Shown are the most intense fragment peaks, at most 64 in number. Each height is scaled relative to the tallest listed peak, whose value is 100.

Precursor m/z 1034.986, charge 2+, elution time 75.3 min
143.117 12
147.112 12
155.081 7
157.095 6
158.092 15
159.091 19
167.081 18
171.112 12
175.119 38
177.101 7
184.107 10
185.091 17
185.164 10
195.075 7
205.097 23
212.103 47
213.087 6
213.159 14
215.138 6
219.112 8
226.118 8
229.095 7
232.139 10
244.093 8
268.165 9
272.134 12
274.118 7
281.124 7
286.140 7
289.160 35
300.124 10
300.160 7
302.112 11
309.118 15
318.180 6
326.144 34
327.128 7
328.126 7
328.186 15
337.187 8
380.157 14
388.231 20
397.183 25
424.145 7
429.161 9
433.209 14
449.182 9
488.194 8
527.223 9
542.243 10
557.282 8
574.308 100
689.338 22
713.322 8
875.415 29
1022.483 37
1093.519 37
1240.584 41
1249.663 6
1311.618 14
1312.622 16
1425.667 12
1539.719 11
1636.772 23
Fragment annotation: 175.119 y1 +R, 232.139 y2 +G, 289.160 y3 +G, 388.231 y4 +V, 574.308 y5 +W, 689.338 y6 +D, 875.415 y7 +W, 1022.483 y8 +F, 1093.519 y9 +A, 1240.584 y10 +F, 1311.618 y11 +A, 1425.667 y12 +N, 1539.719 y13 +N, 1636.772 y14 +P, 205.097 b2 +FG, 318.180 b3 +I, 433.209 b4 +D, 158.092 y1-NH3, 272.134 y3-NH3, 557.282 y5-NH3, 177.101 a2, 143.117 internal-GI-CO, 157.095 internal-VG, 171.112 internal-GI, 184.107 internal-PN-CO, 185.091 internal-DP-CO, 212.103 internal-PN, 213.087 internal-DP, 219.112 internal-AF, 229.095 internal-NN, 274.118 internal-WD-CO, 286.140 internal-GID, 302.112 internal-WD, 326.144 internal-PNN, 327.128 internal-DPN, 397.183 internal-PNNA, 449.182 internal-FWD, 488.194 internal-WDW, 159.091 imm(W), 1312.622 y11 iso1
Best match: FGIDPNNAFAFWDWVGGR (prob. 99%)
PTMs: none
Elemental formula: C99H129N25O25
Monoisotopic mass: 2067.9591 Da
Observed mass: 2067.957 Da
Order not shown by the fragments: F1-G2

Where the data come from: The proteins underwent trypsin digestion. Ion dissociation was performed by HCD.